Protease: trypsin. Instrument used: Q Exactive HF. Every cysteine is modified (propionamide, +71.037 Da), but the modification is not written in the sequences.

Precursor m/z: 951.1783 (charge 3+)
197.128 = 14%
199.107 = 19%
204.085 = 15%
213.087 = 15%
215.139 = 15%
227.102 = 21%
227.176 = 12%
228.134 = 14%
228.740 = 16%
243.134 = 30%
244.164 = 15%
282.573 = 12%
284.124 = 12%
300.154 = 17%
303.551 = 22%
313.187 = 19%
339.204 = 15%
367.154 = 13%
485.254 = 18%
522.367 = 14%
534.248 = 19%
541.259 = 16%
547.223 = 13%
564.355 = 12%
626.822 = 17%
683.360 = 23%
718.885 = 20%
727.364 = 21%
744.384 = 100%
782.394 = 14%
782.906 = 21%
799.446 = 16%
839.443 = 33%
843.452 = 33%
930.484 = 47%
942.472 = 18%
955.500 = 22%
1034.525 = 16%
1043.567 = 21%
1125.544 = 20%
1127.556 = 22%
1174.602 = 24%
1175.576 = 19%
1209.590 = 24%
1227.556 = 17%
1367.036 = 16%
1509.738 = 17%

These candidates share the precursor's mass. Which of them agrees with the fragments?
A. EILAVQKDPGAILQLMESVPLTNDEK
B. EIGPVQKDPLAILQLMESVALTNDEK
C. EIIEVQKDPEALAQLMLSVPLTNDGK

C fits best.

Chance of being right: 99%
Peaks accounted for: 197.128 -> internal-VP, 199.107 -> internal-PE-CO, 213.087 -> internal-DP, 215.139 -> a2, 227.102 -> internal-PE, 227.176 -> internal-II, 228.134 -> internal-VQ, 243.134 -> b2, 313.187 -> internal-LAQ, 485.254 -> b4, 534.248 -> y5, 541.259 -> internal-PLTND, 626.822 -> b11^2, 683.360 -> b12^2, 718.885 -> b13^2, 727.364 -> y7-NH3, 744.384 -> y7, 782.906 -> b14^2, 839.443 -> b15^2, 843.452 -> y8, 930.484 -> y9, 955.500 -> b8, 1034.525 -> b9-H2O, 1043.567 -> y10, 1174.602 -> y11